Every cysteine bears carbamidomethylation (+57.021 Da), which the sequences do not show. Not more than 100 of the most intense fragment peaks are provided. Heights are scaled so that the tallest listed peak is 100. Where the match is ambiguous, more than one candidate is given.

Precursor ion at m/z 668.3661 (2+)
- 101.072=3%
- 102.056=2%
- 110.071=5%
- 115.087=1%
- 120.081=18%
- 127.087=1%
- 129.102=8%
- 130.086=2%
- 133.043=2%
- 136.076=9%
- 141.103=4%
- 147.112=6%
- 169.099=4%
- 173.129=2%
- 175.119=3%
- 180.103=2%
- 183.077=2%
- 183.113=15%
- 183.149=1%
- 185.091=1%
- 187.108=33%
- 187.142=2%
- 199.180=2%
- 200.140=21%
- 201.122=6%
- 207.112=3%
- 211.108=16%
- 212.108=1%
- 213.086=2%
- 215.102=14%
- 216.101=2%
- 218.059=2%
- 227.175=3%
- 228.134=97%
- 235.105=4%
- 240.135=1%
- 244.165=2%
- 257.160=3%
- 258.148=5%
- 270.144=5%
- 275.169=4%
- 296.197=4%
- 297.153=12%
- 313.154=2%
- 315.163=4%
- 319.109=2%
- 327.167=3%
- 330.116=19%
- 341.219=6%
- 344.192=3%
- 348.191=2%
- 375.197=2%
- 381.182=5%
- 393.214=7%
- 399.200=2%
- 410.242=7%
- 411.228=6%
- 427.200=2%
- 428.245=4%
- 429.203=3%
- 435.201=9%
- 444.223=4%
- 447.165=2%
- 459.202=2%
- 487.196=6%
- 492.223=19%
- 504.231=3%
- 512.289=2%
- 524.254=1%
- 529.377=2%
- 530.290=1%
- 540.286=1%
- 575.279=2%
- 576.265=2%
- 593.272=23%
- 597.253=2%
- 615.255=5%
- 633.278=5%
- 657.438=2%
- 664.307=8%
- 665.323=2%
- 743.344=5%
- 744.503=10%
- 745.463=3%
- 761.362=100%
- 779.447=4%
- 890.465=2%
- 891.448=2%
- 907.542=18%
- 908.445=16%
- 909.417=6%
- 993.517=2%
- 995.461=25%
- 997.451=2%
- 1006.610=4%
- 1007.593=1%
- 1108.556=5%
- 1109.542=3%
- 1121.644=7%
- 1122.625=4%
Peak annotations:
- imm. Q, 101.072
- y1-H2O, 129.102
- y1-NH3, 130.086
- imm. Y, 136.076
- y1, 147.112
- a2, 187.108
- b2, 215.102
- b4, 429.203
- y4, 529.377
- y5, 657.438
- y7, 907.542
- y8, 1006.610
- y9, 1121.644
Best match: DVDVYSQILRK 90%
Chemical formula: C59H98N16O19
Monoisotopic mass: 1334.7194 Da
Mass error: -1.3 ppm

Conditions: The sample was obtained from Rattus norvegicus. Recorded for this sample: material: primary hippocampal neurons, immunoprecipitate; time: 10 days in vitro. Digest: trypsin. Mass spectrometer: Q Exactive HF-X. Processing: isotope clusters collapsed and converted to charge 1; other peaks left as measured.